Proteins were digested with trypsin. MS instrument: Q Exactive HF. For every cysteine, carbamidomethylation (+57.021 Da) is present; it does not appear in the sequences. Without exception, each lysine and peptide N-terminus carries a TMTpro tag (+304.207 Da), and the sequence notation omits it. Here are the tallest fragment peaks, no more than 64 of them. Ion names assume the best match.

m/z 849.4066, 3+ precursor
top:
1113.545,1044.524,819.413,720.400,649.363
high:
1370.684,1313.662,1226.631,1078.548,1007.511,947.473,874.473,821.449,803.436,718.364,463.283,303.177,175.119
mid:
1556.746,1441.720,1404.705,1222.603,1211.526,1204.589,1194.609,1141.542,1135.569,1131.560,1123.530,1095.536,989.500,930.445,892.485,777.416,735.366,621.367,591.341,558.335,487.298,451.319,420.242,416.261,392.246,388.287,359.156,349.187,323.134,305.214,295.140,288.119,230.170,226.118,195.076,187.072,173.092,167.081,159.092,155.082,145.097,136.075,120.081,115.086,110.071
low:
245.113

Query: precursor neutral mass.
2545.198 Da, from (m/z − 1.00728) × 3.

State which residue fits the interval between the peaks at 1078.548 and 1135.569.
The residue mass of glycine (G) is 57.021, which matches the gap of 57.021.

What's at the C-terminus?
The residue is arginine (R).

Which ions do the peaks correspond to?
145.097: internal-AT-CO
155.082: internal-AT-H2O
159.092: immonium W
173.092: internal-AT
175.119: y1
187.072: internal-AD
226.118: internal-PQ
288.119: internal-TAD
303.177: y2
305.214: intact tag
359.156: internal-ATAD
392.246: b1
416.261: y3
463.283: b2
487.298: y4
558.335: y5
621.367: a3
649.363: b3
718.364: y6
720.400: b4
803.436: b5-H2O
819.413: y7
821.449: b5
874.473: b6-H2O
892.485: b6
930.445: y8-NH3
947.473: y8
989.500: b7-H2O
1007.511: b7
1044.524: y9
1078.548: b8
1113.545: y10-H3PO4
1135.569: b9
1194.609: a10
1204.589: b10-H2O
1211.526: y10
1222.603: b10
1226.631: y11-H3PO4
1313.662: y12-H3PO4
1370.684: y13-H3PO4
1404.705: b12-H3PO4
1441.720: y14-H3PO4
1556.746: y15-H3PO4

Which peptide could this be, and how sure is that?
  SAWATADAGSIS(ph)PQTCAAIQR (very high)

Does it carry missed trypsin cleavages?
None were missed.

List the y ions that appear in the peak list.
y1, y2, y3, y4, y5, y6, y7, y8, y9 and y10.